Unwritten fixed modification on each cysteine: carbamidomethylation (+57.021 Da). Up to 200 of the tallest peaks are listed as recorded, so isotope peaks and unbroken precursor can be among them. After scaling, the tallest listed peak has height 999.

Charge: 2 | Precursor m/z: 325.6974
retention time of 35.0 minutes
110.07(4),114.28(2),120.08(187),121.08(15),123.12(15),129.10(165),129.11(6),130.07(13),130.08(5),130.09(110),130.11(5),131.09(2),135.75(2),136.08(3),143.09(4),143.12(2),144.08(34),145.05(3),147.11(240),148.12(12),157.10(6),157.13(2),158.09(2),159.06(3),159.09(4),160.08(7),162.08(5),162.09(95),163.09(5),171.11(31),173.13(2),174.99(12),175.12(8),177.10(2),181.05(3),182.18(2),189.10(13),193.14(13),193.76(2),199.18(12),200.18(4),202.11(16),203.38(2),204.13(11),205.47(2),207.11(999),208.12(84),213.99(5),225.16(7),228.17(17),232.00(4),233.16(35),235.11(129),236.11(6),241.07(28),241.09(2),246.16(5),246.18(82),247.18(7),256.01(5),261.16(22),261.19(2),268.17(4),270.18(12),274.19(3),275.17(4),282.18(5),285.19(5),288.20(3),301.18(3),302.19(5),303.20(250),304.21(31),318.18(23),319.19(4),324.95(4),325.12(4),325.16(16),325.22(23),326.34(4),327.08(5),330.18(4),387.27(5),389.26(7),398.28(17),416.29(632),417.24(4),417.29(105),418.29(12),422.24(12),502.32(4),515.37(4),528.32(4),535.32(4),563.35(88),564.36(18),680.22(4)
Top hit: SFLGVK (99%)
Molecular formula: C31H51N7O8 | Residues whose order the peaks leave open: none
Marked peaks: 147.11 y1 | 246.18 y2 | 303.20 y3 | 416.29 y4 | 563.35 y5 | 282.18 y5^2 | 235.11 b2 | 129.10 y1-H2O | 130.09 y1-NH3 | 228.17 y2-H2O | 398.28 y4-H2O | 330.18 b3-H2O | 207.11 a2 | 143.12 internal LG-CO | 157.10 internal GV | 171.11 internal LG | 233.16 internal FL-CO | 261.16 internal FL | 270.18 internal LGV | 318.18 internal FLG | 120.08 imm(F) | 121.08 imm(F)+i | 131.09 y1-NH3+i | 148.12 y1+i | 208.12 a2+i | 236.11 b2+i | 247.18 y2+i | 304.21 y3+i | 319.19 internal FLG+i | 417.29 y4+i | 418.29 y4+2i | 564.36 y5+i

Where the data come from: The sample derives from Homo sapiens. enzyme=trypsin. Spectra were acquired by HCD fragmentation.